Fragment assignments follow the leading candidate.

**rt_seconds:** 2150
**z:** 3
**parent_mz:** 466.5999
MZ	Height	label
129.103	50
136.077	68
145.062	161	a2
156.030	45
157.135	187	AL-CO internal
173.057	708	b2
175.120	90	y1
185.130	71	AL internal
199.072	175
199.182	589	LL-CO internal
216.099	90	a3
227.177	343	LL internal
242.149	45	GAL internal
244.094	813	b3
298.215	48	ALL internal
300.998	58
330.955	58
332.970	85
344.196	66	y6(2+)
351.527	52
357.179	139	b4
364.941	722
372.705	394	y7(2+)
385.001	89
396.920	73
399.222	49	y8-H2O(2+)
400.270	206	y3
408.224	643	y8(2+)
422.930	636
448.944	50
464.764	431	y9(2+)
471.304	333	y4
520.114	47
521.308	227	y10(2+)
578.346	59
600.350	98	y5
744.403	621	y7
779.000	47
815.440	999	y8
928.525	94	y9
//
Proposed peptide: DGALLIAGSEAPKR - very strong
Elemental formula: C60H104N18O20; Precursor error: +7.5 ppm; Intensity explained: 76%; Bonds covered: 11 of 13; From protein: Potassium voltage-gated channel subfamily KQT member 2 (KCNQ2, O43526); Position in protein: 37-50; Precursor neutral mass: 1396.778 Da; Order not fixed by the main ion series: D1-G2, P12-K13

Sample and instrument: Sample from Homo sapiens. Proteins were subjected to digestion with trypsin. Fragmentation method: HCD.